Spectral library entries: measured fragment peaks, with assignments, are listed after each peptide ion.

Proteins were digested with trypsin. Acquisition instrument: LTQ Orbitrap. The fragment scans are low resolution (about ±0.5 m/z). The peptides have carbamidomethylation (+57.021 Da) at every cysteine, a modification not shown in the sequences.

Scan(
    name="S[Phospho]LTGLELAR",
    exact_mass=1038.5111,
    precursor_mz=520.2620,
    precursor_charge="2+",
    mz_values=np.array([175.16,226.28,233.78,246.14,253.25,281.12,284.20,298.80,299.85,341.12,358.41,359.25,381.14,382.15,383.19,391.71,393.89,407.33,427.78,434.50,449.12,451.40,452.42,453.55,454.35,455.14,457.06,462.37,462.98,463.87,466.33,488.34,500.10,500.76,501.51,502.31,503.96,507.78,509.59,511.22,528.77,530.48,532.27,538.27,552.22,554.30,583.37,594.60,601.48,630.74,639.86,643.28,658.55,659.21,688.02,688.94,696.38,729.76,749.43,759.51,767.41,773.45,797.66,813.27]),
    intensity_values=np.array([12.5,8.4,6.1,13.1,6.3,7.9,10.2,75.0,44.7,12.5,8.4,31.0,6.4,13.8,6.2,6.2,15.7,20.2,11.8,14.5,10.7,5.4,5.2,14.6,38.3,7.8,6.9,22.9,6.0,5.3,11.7,44.7,10.1,11.2,9.4,18.9,91.2,7.4,11.7,100.0,6.8,28.3,20.1,6.5,11.0,11.0,14.7,6.2,12.6,17.8,6.5,5.4,37.8,5.5,9.0,17.1,6.4,7.3,6.1,14.7,13.9,5.3,12.2,31.0]),
    ann=["y(1)","","","y(2)","a(2)","b(2)","b(3)-H3PO4","","","","","y(3)","","b(3)","","","","","","","","","","","b(5)-H3PO4","","","","","","","y(4)","","","","","","","","parent-H2O²⁺","","","","","b(5)","","b(6)-H3PO4 or y(5)-H2O","","y(5)","","","","y(6)","","","","b(7)-H3PO4","","","y(7)","b(8)-H3PO4","","",""]
)
Est. probability: 0.98

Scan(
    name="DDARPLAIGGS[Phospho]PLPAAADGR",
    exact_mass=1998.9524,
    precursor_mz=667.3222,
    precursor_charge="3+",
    mz_values=np.array([232.15,329.16,418.19,483.49,489.32,497.43,508.72,509.86,518.21,525.96,531.88,544.14,546.27,558.23,560.40,573.19,574.69,575.33,592.27,596.40,602.92,605.74,608.37,609.36,644.83,648.99,654.78,655.48,657.39,658.44,694.81,698.57,703.16,707.53,723.09,739.28,742.73,743.50,756.88,772.01,772.72,774.48,792.23,799.53,804.71,817.86,827.36,835.93,844.32,851.38,852.56,853.56,854.39,867.50,884.94,909.41,937.88,947.26,966.10,1018.42,1035.62,1050.49,1245.74,1343.81]),
    intensity_values=np.array([11.9,31.5,12.1,7.8,11.0,12.0,6.2,7.3,16.2,21.4,10.7,6.4,6.7,29.9,9.1,7.0,24.6,7.0,9.9,6.9,9.0,6.2,8.6,9.5,11.8,6.8,24.6,26.2,100.0,21.1,6.9,10.2,6.3,6.4,8.1,19.3,14.0,6.7,10.4,15.0,7.5,6.2,14.3,12.0,9.7,6.3,6.8,13.7,7.2,10.4,39.6,8.6,6.4,13.5,17.0,17.7,6.2,6.7,9.9,7.6,12.7,6.9,10.9,18.8]),
    ann=["y(2)","y(7)²⁺ or y(3)-H2O","y(4)","","y(5)","y(11)-H3PO4²⁺","y(10)-H2O²⁺","","y(10)²⁺ or b(11)-H3PO4²⁺","y(12)-H3PO4²⁺","","","y(11)²⁺","b(11)-H2O²⁺ or y(18)-H3PO4³⁺","y(6)","","y(12)²⁺","","","","","","","","","","","","y(7)","y(7) 13C","","","","b(15)-H3PO4²⁺","y(16)-H3PO4²⁺ or y(15)²⁺","b(7)","","","","y(16)²⁺","","","b(16)²⁺","","","","b(17)²⁺","b(18)-H3PO4²⁺","","","b(8)","b(8) 13C","","y(9)","b(18)²⁺","b(9)","","","","","b(11)-H3PO4","y(12)-H3PO4","b(13)-H3PO4","b(13)"]
)
Est. probability: 0.99

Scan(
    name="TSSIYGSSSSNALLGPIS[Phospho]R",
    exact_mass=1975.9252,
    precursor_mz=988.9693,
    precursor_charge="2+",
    mz_values=np.array([454.36,511.37,552.39,577.81,591.35,609.26,624.50,722.40,737.26,751.46,765.48,794.98,803.52,808.53,833.17,834.88,835.64,882.37,895.04,921.36,922.26,923.69,925.47,930.81,970.94,971.77,1020.32,1031.28,1034.93,1045.70,1049.52,1068.06,1071.64,1076.08,1096.45,1106.25,1107.17,1107.80,1129.59,1142.19,1164.80,1174.59,1183.49,1196.42,1201.83,1219.64,1220.74,1237.68,1255.59,1281.62,1314.96,1332.44,1333.57,1350.61,1351.78,1368.20,1368.87,1395.43,1407.69,1425.72,1454.95,1536.82,1589.18,1635.96]),
    intensity_values=np.array([12.4,75.5,11.1,10.3,8.8,100.0,23.9,62.2,9.7,11.6,7.7,14.6,8.7,22.5,9.8,11.7,21.9,7.6,7.8,8.9,19.2,26.0,8.4,23.9,29.2,18.2,11.0,8.6,17.0,8.2,11.4,7.9,7.3,8.7,10.8,10.9,11.6,10.3,7.8,8.9,7.7,11.1,8.4,13.6,8.3,15.4,9.5,40.3,23.4,24.1,15.2,11.3,7.7,65.0,8.2,7.8,56.8,7.7,21.2,39.2,7.8,8.0,11.5,17.9]),
    ann=["y(4)-H3PO4","y(5)-H3PO4","y(4) or b(5)","","b(6)-H2O or y(5)-H2O","y(5) or b(6)","y(6)-H3PO4","y(6)","","","b(8)-H2O","y(15)²⁺","","y(8)-H3PO4","","","y(7)","","y(17)²⁺","","","","","","","","y(9)","","","","","","b(11)","","","","","y(10)","","","","","y(12)-H3PO4","","","","","b(13)-H2O","b(13)","y(12)","","","","b(14)-H2O","b(14)-H2O 13C","","y(13)","","b(15)-H2O or y(14)-H2O","y(14)","","","","b(17)"]
)
Est. probability: 0.99